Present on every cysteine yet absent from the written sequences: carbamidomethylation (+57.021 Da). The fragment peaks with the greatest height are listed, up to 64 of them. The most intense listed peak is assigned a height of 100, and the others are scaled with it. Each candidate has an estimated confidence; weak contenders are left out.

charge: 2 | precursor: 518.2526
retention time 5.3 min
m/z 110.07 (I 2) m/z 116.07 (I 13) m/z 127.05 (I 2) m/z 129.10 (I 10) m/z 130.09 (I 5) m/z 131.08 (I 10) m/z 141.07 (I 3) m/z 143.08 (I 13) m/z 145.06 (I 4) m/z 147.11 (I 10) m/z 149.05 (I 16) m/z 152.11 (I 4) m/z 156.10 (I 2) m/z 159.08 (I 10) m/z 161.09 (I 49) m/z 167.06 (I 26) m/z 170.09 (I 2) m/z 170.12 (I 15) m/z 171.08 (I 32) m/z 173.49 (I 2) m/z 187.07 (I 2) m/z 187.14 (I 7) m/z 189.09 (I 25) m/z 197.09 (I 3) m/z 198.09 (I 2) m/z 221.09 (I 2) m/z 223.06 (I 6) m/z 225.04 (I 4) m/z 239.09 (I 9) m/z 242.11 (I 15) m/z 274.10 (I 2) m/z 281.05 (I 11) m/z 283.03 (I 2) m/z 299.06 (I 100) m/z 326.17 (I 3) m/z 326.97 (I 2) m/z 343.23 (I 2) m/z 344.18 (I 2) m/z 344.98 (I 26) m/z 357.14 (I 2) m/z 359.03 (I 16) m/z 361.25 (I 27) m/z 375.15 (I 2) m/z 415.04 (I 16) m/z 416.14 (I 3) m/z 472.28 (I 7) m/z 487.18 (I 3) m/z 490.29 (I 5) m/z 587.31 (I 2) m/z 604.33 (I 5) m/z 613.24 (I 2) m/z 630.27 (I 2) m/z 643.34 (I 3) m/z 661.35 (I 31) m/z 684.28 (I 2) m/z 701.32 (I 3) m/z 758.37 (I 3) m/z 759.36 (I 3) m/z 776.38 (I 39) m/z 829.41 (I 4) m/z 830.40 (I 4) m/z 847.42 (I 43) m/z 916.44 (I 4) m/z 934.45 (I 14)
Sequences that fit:
1. TSADGNEK(hib)K 0.90
Modified residues: hydroxyisobutyrylation on K8
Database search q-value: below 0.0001
Organism: Mus musculus
Order taken from the database: none
Fragment assignments:
147.11 → y1
361.25 → y2
490.29 → y3
604.33 → y4
661.35 → y5
776.38 → y6
847.42 → y7
934.45 → y8
189.09 → b2
375.15 → b4
129.10 → y1-18
130.09 → y1-17
343.23 → y2-18
472.28 → y3-18
587.31 → y4-17
643.34 → y5-18
758.37 → y6-18
759.36 → y6-17
829.41 → y7-18
830.40 → y7-17
916.44 → y8-18
171.08 → b2-18
242.11 → b3-18
357.14 → b4-18
161.09 → a2
131.08 → internal SA-28
141.07 → internal SA-18
159.08 → internal SA
187.07 → internal AD
274.10 → internal SAD
326.17 → internal EK(hib)-18
344.18 → internal EK(hib)
416.14 → internal DGNE

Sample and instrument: Biological source: Mus musculus. Enzyme: trypsin. Note that the data were acquired on Q Exactive Plus with HCD fragmentation.